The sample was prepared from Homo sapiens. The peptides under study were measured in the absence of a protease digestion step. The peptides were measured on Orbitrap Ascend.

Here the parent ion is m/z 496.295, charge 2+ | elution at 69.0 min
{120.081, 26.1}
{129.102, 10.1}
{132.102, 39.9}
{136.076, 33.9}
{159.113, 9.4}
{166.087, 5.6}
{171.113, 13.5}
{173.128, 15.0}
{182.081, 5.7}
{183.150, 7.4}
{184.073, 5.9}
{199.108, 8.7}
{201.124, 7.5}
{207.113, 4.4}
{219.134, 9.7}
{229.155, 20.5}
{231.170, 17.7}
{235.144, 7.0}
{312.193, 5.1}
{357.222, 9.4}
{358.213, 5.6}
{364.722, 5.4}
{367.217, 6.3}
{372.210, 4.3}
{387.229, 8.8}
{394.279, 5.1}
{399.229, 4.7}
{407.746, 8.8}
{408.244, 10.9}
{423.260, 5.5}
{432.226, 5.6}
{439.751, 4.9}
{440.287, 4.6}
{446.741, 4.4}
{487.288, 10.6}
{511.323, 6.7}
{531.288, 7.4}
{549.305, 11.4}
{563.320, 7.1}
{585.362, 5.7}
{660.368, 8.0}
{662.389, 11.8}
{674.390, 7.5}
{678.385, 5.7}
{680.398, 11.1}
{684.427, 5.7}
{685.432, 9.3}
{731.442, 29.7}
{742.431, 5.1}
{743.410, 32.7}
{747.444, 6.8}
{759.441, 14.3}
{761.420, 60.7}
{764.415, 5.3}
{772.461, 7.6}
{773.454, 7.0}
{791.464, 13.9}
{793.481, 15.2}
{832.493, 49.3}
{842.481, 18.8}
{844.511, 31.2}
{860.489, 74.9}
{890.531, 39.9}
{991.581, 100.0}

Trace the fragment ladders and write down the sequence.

Precursor: m/z 496.295; charge: 2+; neutral mass: 990.575 Da.

From a start of water plus a proton (19.018), the y ions read from the C-terminal end:
y1 132.102: +113.084 = L/I
y2 231.170: +99.068 = V
y ion 680.398: +449.228 = residues left unassigned
y ion 793.481: +113.083 = L/I
y ion 890.531: +97.050 = P
From: last y ion; to: whole peptide (MH+); difference: 101.05 = T

The b series goes from the N-terminus, and its starting value is a proton (1.007):
b2 199.108: +198.101 = a mass that would fit P + T
b3 312.193: +113.085 = L/I
b4 440.287: +128.094 = K
b5 511.323: +71.036 = A
b6 674.390: +163.067 = Y
b7 761.420: +87.030 = S
b8 860.489: +99.069 = V
Beyond the last b ion, up to the whole peptide (MH+, less water): 113.08 = L/I

We match the spectrum to TPIKAYSVL, calculated mass 990.575 Da. The ladders do not distinguish L from I.

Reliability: firm, 99%
Labelled peaks:
m/z 991.581: precursor
m/z 860.489: b8
m/z 761.420: b7
m/z 832.493: a8
m/z 132.102: y1
m/z 890.531: y8
m/z 136.076: imm(Y)
m/z 743.410: b7-H2O
m/z 842.481: b8-H2O
m/z 231.170: y2
m/z 793.481: y7
m/z 171.113: a2
m/z 662.389: y6-H2O
m/z 680.398: y6
m/z 487.288: precursor-H2O²⁺
m/z 199.108: b2
m/z 660.368: PIKAYS internal
m/z 674.390: b6
m/z 511.323: b5
m/z 423.260: b4-NH3
m/z 312.193: b3
m/z 440.287: b4
m/z 372.210: b7-H2O²⁺